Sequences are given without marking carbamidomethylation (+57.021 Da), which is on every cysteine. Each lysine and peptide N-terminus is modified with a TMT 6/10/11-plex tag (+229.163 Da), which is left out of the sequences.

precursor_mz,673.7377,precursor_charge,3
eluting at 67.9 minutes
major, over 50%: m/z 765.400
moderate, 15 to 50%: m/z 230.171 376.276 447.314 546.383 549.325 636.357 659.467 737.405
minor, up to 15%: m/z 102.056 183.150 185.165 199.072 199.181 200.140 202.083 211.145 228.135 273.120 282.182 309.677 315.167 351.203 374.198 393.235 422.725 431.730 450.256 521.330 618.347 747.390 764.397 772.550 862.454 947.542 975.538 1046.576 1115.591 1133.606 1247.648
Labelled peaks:
102.056 → Imm-E
183.150 → int. PL-CO
200.140 → int. NI-CO
202.083 → int. SN
211.145 → int. PL
228.135 → int. NI
230.171 → whole tag
273.120 → int. ASN
282.182 → int. PLA
315.167 → int. SNI
376.276 → y1
393.235 → b1
447.314 → y2
450.256 → b2
521.330 → a3
546.383 → y3
549.325 → b3
618.347 → b4-H2O
636.357 → b4
659.467 → y4
737.405 → a5
747.390 → b5-H2O
765.400 → b5
772.550 → y5
862.454 → b6
947.542 → a7
975.538 → b7
1046.576 → b8
1115.591 → b9-H2O
1133.606 → b9
1247.648 → b10
Rank 1: YGVSEPLASNIIVAK
Match confidence: 99%
Formula: C87[13C]8H157N19[15N]2O26; Error: +4.7 ppm; Backbone bonds with an ion: 14 of 14; Organism: Mus musculus; Order not shown by the fragments: none

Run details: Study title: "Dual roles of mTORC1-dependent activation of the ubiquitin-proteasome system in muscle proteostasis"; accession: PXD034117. The sample under study is from Mus musculus. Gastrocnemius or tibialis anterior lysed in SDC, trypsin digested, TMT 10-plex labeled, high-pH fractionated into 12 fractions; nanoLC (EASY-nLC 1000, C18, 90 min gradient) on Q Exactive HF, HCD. Protease for the digest: trypsin. Spectrometer: Q Exactive HF.